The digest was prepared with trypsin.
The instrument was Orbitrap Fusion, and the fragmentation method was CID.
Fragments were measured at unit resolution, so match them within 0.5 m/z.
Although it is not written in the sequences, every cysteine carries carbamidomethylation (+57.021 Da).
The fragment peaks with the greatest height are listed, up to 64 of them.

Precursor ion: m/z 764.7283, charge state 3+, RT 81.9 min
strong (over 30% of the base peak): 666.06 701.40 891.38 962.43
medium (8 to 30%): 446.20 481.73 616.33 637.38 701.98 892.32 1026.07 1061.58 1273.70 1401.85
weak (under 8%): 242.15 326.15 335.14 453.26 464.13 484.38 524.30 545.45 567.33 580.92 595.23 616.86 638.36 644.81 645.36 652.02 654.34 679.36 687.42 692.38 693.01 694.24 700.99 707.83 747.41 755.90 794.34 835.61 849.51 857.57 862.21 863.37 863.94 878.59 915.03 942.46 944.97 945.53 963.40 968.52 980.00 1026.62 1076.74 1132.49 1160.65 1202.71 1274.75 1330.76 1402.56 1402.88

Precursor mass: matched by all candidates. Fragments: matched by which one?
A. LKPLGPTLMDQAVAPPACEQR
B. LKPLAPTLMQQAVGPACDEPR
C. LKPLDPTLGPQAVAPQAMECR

The answer is C.

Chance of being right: 0.99
Fragment ions:
ion	m/z
y(2)	335.14
y(3)	464.13
y(4)	595.23
y(6)	794.34
y(7)	891.38
y(8)	962.43
y(8)++	481.73
y(9)	1061.58
y(10)	1132.49
y(12)++	679.36
y(13)++	707.83
y(16)++	863.37
y(19)++	1026.07
b(2)	242.15
b(5)	567.33
b(8)	878.59
b(11)	1160.65
b(11)++	580.92
b(12)++	616.33
b(13)	1330.76
b(13)++	666.06
b(14)	1401.85
b(14)++	701.40
b(17)++	849.51
b(18)++	915.03
y(18)-H2O++	968.52
b(14)-H2O++	692.38
y(3)-H2O or y(7)++	446.20
y(7) iso1	892.32
y(8) iso1	963.40